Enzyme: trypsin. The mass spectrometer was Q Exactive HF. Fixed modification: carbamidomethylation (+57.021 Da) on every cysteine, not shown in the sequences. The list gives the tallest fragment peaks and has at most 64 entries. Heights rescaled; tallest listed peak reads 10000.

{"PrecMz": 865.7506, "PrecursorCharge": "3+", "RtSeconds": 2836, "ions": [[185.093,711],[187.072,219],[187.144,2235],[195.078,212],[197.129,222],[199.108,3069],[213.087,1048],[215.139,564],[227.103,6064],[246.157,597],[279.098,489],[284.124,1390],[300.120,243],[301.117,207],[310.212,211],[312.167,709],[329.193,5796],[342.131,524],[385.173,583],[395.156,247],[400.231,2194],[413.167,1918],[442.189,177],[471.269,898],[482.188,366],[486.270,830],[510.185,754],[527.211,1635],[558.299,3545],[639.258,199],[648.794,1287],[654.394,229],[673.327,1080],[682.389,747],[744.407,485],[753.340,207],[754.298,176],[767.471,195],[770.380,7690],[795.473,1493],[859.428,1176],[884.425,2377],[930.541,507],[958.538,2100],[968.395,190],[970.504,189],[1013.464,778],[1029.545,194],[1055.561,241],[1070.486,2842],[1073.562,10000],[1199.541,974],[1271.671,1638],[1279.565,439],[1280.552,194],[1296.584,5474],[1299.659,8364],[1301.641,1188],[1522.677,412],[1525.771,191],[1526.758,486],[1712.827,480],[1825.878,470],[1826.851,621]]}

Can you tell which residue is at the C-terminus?
Arginine, i.e. R.

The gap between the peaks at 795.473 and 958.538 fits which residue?
Gap: 163.065 | Match: tyrosine (Y) | Residue mass: 163.063

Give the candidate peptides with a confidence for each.
TIDRPVLYDPEPEGENPDSAAPGR (confident)

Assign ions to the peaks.
185.093: internal-DP-28, 187.072: internal-EG, 187.144: a(2), 197.129: b(2)-18, 199.108: internal-PE-28, 213.087: internal-DP, 215.139: b(2), 227.103: internal-PE, 279.098: internal-YD, 284.124: internal-PEG, 300.120: internal-PDS, 301.117: internal-GEN, 310.212: internal-PVL, 312.167: y(3)-17, 329.193: y(3), 342.131: internal-DPE, 400.231: y(4), 413.167: internal-EPEG, 471.269: y(5), 486.270: b(4), 527.211: internal-PEGEN, 558.299: y(6), 639.258: internal-PEPEGE, 648.794: y(13)^2+, 654.394: a(6), 673.327: y(7), 682.389: b(6), 770.380: y(8), 795.473: b(7), 884.425: y(9), 930.541: a(8), 958.538: b(8), 1013.464: y(10), 1055.561: b(9)-18, 1070.486: y(11), 1073.562: b(9), 1199.541: y(12), 1271.671: a(11), 1279.565: y(13)-17, 1296.584: y(13), 1299.659: b(11), 1522.677: y(15), 1825.878: b(16)

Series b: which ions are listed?
b2, b4, b6, b7, b8, b9, b11 and b16.

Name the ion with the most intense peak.
That's b(9) at m/z 1073.562, in other words the first 9 residues (TIDRPVLYD), charge 1+.

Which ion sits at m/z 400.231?
m/z: 400.231 | Ion: y(4) | Description: the last 4 residues (APGR), charge 1+